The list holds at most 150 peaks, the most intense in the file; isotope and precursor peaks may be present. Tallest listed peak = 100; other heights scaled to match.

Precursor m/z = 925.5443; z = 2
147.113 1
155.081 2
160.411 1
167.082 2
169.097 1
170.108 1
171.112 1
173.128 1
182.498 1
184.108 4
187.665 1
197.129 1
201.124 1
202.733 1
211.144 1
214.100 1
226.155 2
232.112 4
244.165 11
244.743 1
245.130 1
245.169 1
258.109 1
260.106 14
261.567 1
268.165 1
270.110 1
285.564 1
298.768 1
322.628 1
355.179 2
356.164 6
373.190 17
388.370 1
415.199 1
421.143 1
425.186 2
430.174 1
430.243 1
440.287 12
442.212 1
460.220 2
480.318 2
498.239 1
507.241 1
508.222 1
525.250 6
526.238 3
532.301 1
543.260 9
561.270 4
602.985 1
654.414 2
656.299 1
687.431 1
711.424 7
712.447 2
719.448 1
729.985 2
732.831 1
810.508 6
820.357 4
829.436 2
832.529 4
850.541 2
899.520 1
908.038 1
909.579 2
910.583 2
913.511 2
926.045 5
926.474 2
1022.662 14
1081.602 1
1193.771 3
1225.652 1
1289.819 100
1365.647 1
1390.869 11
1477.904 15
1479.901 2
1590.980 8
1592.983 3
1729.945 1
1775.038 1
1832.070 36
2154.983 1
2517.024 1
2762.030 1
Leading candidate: QMLSTPGIIVVGTIPVPK, probability 99%
PTMs: none; Molecular formula: C85H148N20O23S; Calculated monoisotopic mass: 1849.0747 Da; Mass error: -0.3 ppm; Bond coverage: 11 of 17; Observed mass: 1849.074 Da; Order not fixed by the main ion series: Q1-M2, P6-I8, V11-G12, T13-I14, P15-V16
Annotated peaks:
- y1, 147.113
- internal PG, 155.081
- internal GI, 171.112
- internal LS-CO, 173.128
- internal PV, 197.129
- internal LS, 201.124
- internal IP, 211.144
- y2-H2O, 226.155
- a2, 232.112
- y2, 244.165
- internal ML, 245.130
- y2 13C, 245.169
- b2, 260.106
- internal PGI, 268.165
- b3-H2O, 355.179
- b3-NH3, 356.164
- b3, 373.190
- y4, 440.287
- b4-H2O, 442.212
- b4, 460.220
- internal PGIIV, 480.318
- b5-H2O, 543.260
- b5, 561.270
- y6, 654.414
- y8, 810.508
- y9, 909.579
- y9 13C, 910.583
- y10, 1022.662
- y13, 1289.819
- y14, 1390.869
- y15, 1477.904
- y16, 1590.980

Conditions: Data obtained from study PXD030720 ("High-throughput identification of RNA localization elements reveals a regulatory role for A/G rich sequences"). The sample was taken from Mus musculus. Sample details: material: RNA pull-down eluate from differentiated neuronal cell lysate; extract: desthiobiotinylated RNA affinity purification. The peptides come from proteins digested with trypsin. For these measurements the instrument was Q Exactive HF. Charge deconvolution was applied to those fragments whose charge was readable.